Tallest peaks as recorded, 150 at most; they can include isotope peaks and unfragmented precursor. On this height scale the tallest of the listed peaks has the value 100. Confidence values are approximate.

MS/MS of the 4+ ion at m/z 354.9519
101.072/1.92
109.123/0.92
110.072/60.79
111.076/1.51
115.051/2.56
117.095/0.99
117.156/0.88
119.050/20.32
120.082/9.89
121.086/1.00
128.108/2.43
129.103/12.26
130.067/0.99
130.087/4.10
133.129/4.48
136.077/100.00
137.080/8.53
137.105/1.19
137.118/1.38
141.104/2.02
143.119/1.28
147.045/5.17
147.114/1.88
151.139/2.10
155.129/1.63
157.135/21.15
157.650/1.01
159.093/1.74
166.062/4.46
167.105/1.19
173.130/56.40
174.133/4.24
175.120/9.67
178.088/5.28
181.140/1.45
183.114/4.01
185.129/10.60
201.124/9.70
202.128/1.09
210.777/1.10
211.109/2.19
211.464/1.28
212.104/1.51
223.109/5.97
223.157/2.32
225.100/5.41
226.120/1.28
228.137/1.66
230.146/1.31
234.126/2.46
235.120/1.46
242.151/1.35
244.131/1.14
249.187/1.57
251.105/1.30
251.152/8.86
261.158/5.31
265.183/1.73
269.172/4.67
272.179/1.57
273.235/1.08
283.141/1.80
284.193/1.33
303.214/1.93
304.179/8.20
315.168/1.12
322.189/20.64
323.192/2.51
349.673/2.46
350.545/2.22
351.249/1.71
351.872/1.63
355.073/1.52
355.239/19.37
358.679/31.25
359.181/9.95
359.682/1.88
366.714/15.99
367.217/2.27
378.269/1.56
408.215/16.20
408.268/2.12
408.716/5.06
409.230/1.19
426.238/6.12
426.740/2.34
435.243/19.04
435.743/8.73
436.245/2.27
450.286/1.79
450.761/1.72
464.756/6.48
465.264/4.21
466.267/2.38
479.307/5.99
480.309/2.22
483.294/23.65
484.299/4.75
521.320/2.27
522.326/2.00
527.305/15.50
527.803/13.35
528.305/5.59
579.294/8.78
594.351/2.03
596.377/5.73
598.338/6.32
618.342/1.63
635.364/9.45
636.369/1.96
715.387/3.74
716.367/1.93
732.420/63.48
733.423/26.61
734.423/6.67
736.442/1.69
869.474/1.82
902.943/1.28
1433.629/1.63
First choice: YSLALHPNAFKR (confidence 99%)
Mass error: +7.8 ppm
Organism: Homo sapiens
Peak identities:
110.072,immonium H
111.076,immonium H isotope
120.082,immonium F
121.086,immonium F isotope
136.077,immonium Y
137.080,immonium Y isotope
157.135,int. LA-CO
173.130,int. SL-CO
174.133,int. SL-CO isotope
175.120,y1+
183.114,int. SL-H2O
185.129,int. LA
201.124,int. SL
202.128,int. SL isotope
212.104,int. PN
223.109,a2+
223.157,int. LH-CO
235.120,int. HP
251.105,b2+
251.152,int. LH
283.141,int. PNA
303.214,y2+
322.189,int. ALH
323.192,int. ALH isotope
351.872,y9+++
366.714,y6++
367.217,y6++ isotope
435.243,y7++
435.743,y7++ isotope
436.245,y7++ 2nd isotope
450.286,y3+
521.320,y4+
527.305,y9++
527.803,y9++ isotope
528.305,y9++ 2nd isotope
618.342,y5-NH3+
635.364,y5+
636.369,y5+ isotope
715.387,y6-NH3+
732.420,y6+
733.423,y6+ isotope
734.423,y6+ 2nd isotope
869.474,y7+

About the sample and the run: Sample species: Homo sapiens. The sample: extract: whole proteome; method: triplex SILAC (light/medium/heavy), basic reversed-phase fractionation, Q Exactive; silac mix: light DMSO, medium lenalidomide 1 uM, heavy lenalidomide 10 uM; fraction: 18. Frag. method: HCD.